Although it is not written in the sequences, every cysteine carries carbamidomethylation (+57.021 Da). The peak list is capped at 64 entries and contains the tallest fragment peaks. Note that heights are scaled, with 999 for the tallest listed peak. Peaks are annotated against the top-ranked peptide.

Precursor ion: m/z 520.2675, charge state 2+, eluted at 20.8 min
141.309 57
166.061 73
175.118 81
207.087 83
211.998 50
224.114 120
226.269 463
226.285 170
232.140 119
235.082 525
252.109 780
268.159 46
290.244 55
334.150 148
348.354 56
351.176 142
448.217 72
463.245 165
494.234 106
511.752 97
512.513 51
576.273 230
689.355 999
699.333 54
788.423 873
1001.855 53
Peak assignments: {"y1 +R": 175.118, "y2 +G": 232.140, "y4 +SE": 448.217, "y5 +Q": 576.273, "y6 +L": 689.355, "y7 +V": 788.423, "y8²⁺ +H": 463.245, "b2 +NH": 252.109, "b3 +V": 351.176, "b2-NH3": 235.082, "b3-NH3": 334.150, "a2": 224.114, "p-NH3²⁺": 511.752}
Interpretation: NHVLQSEGR
Confidence: very strong
Elemental formula: C42H70N16O15
Precursor error: -0.2 ppm
Explained intensity: 77%
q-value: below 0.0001
From protein: Uncharacterized protein (CHLRE_03g193050v5, A0A2K3DYG2)
Organism: Chlamydomonas reinhardtii

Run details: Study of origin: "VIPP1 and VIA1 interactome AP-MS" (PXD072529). Species listed for the study: Synechocystis sp. PCC 6803 and Chlamydomonas reinhardtii. The proteins had been digested by trypsin. Fragmentation | HCD.